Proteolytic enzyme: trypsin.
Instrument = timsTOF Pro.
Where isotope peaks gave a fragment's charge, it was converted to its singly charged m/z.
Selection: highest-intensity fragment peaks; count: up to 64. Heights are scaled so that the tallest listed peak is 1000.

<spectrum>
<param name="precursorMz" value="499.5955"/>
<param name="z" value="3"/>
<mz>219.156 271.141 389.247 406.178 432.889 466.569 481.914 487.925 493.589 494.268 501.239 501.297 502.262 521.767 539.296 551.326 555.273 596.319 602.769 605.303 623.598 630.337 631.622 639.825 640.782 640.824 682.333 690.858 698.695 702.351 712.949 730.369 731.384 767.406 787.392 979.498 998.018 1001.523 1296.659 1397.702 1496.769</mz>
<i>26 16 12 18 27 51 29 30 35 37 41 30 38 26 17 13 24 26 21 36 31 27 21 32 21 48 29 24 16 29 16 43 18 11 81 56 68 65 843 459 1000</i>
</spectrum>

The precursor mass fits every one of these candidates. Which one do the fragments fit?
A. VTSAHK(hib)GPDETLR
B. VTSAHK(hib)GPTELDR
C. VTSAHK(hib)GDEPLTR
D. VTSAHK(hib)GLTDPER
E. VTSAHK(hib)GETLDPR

Answer: A

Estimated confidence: high
Annotation:
mz,ion
389.247,y3
432.889,y11(3+)
466.569,y12(3+)
493.589,precursor-18(3+)
596.319,y10-18(2+)
605.303,b11(2+)
639.825,y11-18(2+)
730.369,y6
767.406,b7
787.392,y7
979.498,b9
1001.523,y8
1296.659,y11
1397.702,y12
1496.769,precursor